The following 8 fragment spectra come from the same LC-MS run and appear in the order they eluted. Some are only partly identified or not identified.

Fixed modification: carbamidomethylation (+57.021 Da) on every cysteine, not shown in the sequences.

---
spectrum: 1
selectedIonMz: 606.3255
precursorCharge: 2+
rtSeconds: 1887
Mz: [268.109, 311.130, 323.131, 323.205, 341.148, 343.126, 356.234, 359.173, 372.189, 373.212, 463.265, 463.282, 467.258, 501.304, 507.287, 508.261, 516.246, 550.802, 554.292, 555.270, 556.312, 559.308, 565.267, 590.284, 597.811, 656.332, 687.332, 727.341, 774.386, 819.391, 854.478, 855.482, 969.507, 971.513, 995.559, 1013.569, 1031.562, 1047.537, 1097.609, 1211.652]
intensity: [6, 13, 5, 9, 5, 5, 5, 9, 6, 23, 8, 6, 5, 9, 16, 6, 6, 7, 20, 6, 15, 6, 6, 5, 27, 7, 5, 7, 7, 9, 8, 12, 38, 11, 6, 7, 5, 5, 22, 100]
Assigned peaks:
341.148,b3-NH3
556.312,y4
597.811,precursor-NH3++
656.332,b6
819.391,b7
854.478,y7
969.507,y8
1047.537,b9-H2O
1097.609,y9
Possible identities:
* NKDGQIYFVK [almost certain]

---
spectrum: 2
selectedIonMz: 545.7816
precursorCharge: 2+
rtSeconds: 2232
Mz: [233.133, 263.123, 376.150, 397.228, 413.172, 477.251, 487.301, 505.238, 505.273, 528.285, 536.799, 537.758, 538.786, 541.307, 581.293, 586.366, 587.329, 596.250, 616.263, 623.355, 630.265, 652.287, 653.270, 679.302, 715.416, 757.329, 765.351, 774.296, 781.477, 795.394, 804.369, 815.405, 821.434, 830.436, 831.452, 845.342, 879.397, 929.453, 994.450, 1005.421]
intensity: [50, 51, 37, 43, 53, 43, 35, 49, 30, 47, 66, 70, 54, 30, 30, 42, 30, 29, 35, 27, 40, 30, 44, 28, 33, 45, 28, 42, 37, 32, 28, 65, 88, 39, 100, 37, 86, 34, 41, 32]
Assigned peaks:
233.133,a2
376.150,b3
487.301,y4
586.366,y5
715.416,y6
830.436,y7
Possible identities:
* M(+15.99)IDEVQALR [about even]
* M(+15.99)LDEVQALR [about even]
These differ only by I and L, which have the same mass.

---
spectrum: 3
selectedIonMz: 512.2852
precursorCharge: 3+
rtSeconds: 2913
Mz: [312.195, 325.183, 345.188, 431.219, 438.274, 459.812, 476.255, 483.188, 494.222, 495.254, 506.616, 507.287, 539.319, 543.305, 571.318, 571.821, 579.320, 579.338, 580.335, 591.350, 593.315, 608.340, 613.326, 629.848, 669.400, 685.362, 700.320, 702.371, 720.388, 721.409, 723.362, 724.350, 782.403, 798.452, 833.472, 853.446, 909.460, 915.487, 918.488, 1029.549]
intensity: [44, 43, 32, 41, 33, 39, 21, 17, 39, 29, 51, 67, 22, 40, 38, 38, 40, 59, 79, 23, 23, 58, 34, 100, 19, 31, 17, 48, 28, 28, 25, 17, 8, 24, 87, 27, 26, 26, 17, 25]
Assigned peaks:
506.616,precursor-NH3+++
579.338,y10++
591.350,y5
629.848,y11++
685.362,b6-NH3
702.371,b6
720.388,y6
798.452,b7-NH3
833.472,y7
Possible identities:
* YLTPLNIETNKTK [highly likely]

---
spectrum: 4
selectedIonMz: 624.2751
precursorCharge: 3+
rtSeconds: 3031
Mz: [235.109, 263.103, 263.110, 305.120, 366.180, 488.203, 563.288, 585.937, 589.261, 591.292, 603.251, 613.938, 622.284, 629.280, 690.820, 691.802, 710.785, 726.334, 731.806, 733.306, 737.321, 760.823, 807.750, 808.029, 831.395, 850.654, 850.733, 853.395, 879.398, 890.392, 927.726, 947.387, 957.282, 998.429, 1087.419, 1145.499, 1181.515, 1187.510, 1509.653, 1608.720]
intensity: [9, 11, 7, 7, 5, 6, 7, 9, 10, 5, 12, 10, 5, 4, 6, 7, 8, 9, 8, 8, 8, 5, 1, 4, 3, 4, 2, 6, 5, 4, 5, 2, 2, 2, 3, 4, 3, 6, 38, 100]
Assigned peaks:
235.109,a2
263.103,b2
366.180,int VEH
585.937,y14+++
622.284,y10++
690.820,y11++
726.334,y6
853.395,b7
1145.499,b9
1509.653,y12
1608.720,y13
Possible identities:
* DFVEHPQEYTSDFEK [highly likely]

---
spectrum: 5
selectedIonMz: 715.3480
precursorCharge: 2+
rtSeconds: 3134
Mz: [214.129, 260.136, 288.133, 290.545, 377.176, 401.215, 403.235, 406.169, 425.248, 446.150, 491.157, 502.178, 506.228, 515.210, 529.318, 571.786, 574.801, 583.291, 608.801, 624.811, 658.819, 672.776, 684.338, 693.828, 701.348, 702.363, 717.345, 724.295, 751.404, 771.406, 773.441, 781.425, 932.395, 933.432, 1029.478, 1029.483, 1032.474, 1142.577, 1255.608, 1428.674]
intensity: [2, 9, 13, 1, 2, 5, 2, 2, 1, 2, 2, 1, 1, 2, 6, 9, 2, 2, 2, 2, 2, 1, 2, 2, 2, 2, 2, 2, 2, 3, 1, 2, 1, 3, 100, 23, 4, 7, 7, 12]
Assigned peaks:
260.136,a2
288.133,b2
401.215,b3
425.248,y4-NH3
491.157,int CQDS
506.228,y9-H2O++
529.318,y5
571.786,y10++
1029.478,y9
1142.577,y10
Possible identities:
* TWIPCQDSPGIR [highly likely]

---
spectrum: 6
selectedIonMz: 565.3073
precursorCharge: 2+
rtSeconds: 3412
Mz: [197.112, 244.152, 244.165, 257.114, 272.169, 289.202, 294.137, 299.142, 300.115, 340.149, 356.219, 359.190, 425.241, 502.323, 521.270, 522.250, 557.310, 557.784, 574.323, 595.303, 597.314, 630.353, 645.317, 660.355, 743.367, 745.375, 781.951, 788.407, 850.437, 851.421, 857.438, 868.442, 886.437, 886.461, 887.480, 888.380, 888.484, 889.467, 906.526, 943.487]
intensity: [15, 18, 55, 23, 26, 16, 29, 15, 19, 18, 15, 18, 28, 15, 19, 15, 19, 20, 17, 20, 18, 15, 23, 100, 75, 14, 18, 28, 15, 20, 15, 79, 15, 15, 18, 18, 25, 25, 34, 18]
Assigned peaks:
244.165,y2
340.149,b3-NH3
359.190,y3
660.355,y6
868.442,b8-H2O
886.461,b8
888.484,y8
Possible identities:
* QIDLSTLDPK [highly likely]

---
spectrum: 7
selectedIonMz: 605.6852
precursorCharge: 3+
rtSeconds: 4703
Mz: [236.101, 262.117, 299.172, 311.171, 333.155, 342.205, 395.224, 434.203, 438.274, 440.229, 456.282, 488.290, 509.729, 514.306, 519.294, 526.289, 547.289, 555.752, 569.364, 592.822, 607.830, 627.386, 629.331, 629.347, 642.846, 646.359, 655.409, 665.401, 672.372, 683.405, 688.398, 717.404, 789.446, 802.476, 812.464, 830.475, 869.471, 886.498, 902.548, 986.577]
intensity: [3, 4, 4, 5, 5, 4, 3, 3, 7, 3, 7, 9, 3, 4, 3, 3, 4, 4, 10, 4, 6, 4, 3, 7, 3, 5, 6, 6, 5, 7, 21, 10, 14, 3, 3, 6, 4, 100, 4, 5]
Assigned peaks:
262.117,int GGF
299.172,int AIGG
395.224,y7++
438.274,b5-H2O
456.282,b5
488.290,y4
569.364,b6
655.409,a8
665.401,b8-H2O
683.405,b8
688.398,y6
789.446,y7
802.476,a9
812.464,b9-H2O
830.475,b9
869.471,y8-NH3
886.498,y8
Possible identities:
* AVITAIGGFVPTSILNNK [highly likely]

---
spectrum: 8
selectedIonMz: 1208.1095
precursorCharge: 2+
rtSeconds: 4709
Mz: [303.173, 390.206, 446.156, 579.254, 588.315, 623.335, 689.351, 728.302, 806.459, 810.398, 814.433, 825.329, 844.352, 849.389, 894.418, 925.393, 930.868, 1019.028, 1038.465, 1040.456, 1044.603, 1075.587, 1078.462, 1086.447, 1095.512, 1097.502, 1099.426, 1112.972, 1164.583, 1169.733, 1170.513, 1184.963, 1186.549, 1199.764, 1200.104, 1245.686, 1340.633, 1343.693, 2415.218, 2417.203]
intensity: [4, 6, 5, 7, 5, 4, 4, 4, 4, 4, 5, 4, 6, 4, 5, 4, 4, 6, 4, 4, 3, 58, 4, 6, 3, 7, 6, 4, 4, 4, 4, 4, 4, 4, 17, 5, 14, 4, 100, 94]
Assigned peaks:
303.173,y2
623.335,y12++
728.302,b6
806.459,y7
825.329,b7-NH3
925.393,b8-H2O
1038.465,b9-H2O
1075.587,y10
1170.513,b10
1245.686,y12
1340.633,b12
Possible identities:
* TFMNSFNTLNGIPATGSVFLQR [about even]

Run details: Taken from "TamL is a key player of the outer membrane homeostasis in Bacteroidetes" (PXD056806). The sample is from Flavobacterium johnsoniae. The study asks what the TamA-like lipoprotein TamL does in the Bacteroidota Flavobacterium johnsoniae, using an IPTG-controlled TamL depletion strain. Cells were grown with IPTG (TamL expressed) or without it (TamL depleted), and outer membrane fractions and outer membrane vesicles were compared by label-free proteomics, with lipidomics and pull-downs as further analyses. Outer membrane or OMV proteins digested by FASP with trypsin; nanoLC (C18 Aurora 25 cm, 60 min gradient) on timsTOF Pro with DDA-PASEF. Experimental condition: medium: CYE medium. Enzyme: trypsin. MS used: timsTOF Pro.